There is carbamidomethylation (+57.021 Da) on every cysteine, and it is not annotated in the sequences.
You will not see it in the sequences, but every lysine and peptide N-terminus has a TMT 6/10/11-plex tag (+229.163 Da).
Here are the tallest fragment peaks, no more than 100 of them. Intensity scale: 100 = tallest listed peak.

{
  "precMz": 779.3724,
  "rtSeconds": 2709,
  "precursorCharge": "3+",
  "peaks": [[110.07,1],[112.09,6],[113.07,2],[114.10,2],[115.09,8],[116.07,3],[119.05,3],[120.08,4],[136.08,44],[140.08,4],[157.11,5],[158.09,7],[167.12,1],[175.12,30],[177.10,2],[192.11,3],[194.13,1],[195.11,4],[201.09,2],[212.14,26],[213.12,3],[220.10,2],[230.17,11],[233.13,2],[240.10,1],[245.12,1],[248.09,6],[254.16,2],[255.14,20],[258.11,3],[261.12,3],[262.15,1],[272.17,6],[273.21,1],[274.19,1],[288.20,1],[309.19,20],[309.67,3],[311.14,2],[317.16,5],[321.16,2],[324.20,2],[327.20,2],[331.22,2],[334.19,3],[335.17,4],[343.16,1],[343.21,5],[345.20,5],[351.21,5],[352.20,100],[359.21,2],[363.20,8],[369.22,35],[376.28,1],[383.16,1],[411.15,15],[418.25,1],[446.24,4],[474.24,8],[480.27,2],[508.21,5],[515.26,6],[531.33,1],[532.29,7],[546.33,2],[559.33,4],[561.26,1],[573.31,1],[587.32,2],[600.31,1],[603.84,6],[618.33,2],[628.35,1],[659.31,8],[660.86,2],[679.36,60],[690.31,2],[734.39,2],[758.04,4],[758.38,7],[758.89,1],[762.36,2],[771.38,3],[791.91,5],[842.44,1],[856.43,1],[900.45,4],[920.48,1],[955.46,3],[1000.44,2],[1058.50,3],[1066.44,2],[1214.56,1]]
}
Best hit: EDIFKDNFDEM[Oxidation]DTSR [fairly confident, 90%]
PTMs: oxidation on M11
Formula: C94[13C]8H156N22[15N]2O36S
Calculated mass: 2335.1044 Da
From protein: Tubulin gamma-1 chain (Tubg1, P83887)
Position in protein: 411-425
Neutral mass: 2335.095 Da
What each peak is:
175.12	y(1)
262.15	y(2)
363.20	y(3)
359.21	b(1)
474.24	b(2)
587.32	b(3)
734.39	b(4)
546.33	b(5)++
603.84	b(6)++
660.86	b(7)++
791.91	b(9)++
856.43	b(10)++
157.11	y(1)-H2O
158.09	y(1)-NH3
245.12	y(2)-NH3
561.26	y(5)-CH4SO
690.31	y(6)-CH4SO
1066.44	y(9)-CH4SO
331.22	a(1)
446.24	a(2)
559.33	a(3)
758.04	p-CH4SO+++
112.09	R-NH3 immonium
120.08	F immonium
230.17	intact tag
758.38	p-CH4SO+++ isotope

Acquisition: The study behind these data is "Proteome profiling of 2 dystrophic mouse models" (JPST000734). The origin of the sample is Mus musculus. Conditions of this sample: strain: C57BL/6 background; material: tibialis anterior muscle; health: mixed: healthy and Duchenne muscular dystrophy models; time: 16 weeks of age; multiplexed genotypes: wild type, mdx, mdx52 (3 mice each); fraction: IEF fraction 10. Protein digestion was performed with trypsin. Fragment spectra were generated by HCD and measured on Q Exactive.